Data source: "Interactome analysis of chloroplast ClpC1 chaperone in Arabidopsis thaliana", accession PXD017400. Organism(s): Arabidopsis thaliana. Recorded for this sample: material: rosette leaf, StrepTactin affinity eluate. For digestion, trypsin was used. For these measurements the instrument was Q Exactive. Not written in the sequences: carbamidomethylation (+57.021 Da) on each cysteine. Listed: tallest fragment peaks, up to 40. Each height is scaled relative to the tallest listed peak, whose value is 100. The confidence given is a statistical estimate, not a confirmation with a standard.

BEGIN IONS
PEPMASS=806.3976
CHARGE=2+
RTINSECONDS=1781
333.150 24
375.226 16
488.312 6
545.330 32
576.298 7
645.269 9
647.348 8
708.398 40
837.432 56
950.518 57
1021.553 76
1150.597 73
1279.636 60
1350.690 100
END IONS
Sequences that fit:
1) FNAEEAIEYGLIDK: very strong, 99%
Modified residues: none | Elemental formula: C73H110N16O25 | Precursor mass error: -1.3 ppm | Intensity explained: 96% | Bond coverage: 10 of 13 | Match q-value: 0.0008 | Observed mass: 1610.781 Da | Order taken from the database: F1-N2, I12-K14
Annotation: 375.23 is y3; 488.31 is y4; 545.33 is y5; 708.40 is y6; 837.43 is y7; 950.52 is y8; 1021.55 is y9; 1150.60 is y10; 1279.64 is y11; 1350.69 is y12; 333.15 is b3